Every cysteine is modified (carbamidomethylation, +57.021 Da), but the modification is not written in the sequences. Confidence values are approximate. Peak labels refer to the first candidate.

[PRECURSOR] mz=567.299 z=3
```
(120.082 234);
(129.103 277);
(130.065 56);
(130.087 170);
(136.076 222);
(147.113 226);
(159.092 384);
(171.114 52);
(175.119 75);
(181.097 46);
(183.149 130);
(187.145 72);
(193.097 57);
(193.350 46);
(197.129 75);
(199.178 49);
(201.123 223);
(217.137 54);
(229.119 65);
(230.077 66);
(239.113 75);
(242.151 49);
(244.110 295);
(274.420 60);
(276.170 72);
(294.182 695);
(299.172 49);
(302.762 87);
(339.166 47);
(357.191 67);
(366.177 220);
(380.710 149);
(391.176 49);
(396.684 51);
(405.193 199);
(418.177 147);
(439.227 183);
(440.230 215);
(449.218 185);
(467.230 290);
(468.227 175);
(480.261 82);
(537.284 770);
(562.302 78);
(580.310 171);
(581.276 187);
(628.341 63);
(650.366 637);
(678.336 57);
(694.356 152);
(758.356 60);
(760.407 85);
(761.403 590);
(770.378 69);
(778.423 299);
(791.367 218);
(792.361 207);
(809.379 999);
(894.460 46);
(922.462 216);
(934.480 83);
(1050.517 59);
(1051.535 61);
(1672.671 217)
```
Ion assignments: 809.379 = b7, 537.284 = y4, 294.182 = y2, 650.366 = y5, 761.403 = y6-NH3, 159.092 = Imm-W, 778.423 = y6, 244.110 = int GW, 467.230 = b4, 129.103 = y1-H2O, 120.082 = Imm-F, 147.113 = y1, 201.123 = a2, 366.177 = b3, 791.367 = b7-H2O, 922.462 = b8, 792.361 = b7-NH3, 405.193 = b7++, 449.218 = b4-H2O, 439.227 = a4, 580.310 = b5, 130.087 = y1-NH3, 694.356 = b6, 480.261 = y3, 562.302 = b5-H2O, 239.113 = int HT, 276.170 = y2-H2O, 357.191 = int IGW, 230.077 = int ND, 229.119 = b2, 1050.517 = b9, 171.114 = int IG, 396.684 = b7-NH3++, 299.172 = int QIG, 242.151 = int LQ, 391.176 = int GWF, 339.166 = b6-NH3++
Proposed peptide: LN(deam)HTLNDLQIGWFK (0.95)
Chemical formula: C79H118N20O22
Calculated monoisotopic mass: 1698.8730 Da
Cleavages seen: 12 of 13

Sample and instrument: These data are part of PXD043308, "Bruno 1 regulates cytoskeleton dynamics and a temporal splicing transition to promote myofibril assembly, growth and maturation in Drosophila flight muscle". Taxon: Drosophila melanogaster. The protease used was trypsin. Which instrument and fragmentation? Q Exactive HF and HCD.